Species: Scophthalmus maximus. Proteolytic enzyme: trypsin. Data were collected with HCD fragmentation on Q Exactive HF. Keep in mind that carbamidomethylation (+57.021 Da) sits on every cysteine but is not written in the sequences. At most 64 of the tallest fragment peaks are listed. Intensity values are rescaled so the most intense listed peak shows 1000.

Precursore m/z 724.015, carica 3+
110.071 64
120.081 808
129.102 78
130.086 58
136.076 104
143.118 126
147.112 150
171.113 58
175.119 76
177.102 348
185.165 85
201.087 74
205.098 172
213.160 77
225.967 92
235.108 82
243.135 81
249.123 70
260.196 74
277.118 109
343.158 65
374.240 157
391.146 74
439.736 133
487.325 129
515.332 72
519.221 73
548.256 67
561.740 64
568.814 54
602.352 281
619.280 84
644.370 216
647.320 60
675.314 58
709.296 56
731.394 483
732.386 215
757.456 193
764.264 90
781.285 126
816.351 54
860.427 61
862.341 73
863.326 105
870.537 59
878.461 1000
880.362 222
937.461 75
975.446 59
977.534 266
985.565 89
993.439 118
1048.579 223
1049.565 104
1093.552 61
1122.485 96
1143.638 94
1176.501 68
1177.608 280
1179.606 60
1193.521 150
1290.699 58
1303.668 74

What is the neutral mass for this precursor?
In daltons, 2169.023, from (m/z − 1.00728) × 3.

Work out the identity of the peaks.
120.081 -> F immonium | 129.102 -> y_1-18 | 130.086 -> y_1-17 | 143.118 -> int(AV-28) | 147.112 -> y_1 | 171.113 -> int(AV) | 177.102 -> a_2 | 185.165 -> int(VI-28) | 201.087 -> int(EA) | 205.098 -> b_2 | 213.160 -> int(VI) | 243.135 -> int(IE) | 249.123 -> int(FE-28) | 260.196 -> y_2 | 277.118 -> int(FE) | 374.240 -> y_3 | 439.736 -> y_7^2+ | 487.325 -> y_4 | 519.221 -> b_5 | 602.352 -> y_5 | 731.394 -> y_6 | 764.264 -> b_7-17 | 781.285 -> b_7 | 816.351 -> b_8-64 | 862.341 -> b_8-18 | 863.326 -> b_8-17 | 878.461 -> y_7 | 880.362 -> b_8 | 977.534 -> y_8 | 993.439 -> b_9 | 1048.579 -> y_9 | 1122.485 -> b_10 | 1176.501 -> b_11-17 | 1177.608 -> y_10 | 1193.521 -> b_11 | 1290.699 -> y_11

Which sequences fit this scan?
GFENADM[Oxidation]VIEAVFEDINIK [0.99]

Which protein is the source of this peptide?
Trifunctional enzyme subunit alpha, mitochondrial (hadhab, A0A8D3CEM1), residues 466 to 484; number of other genes with the same peptide: 1.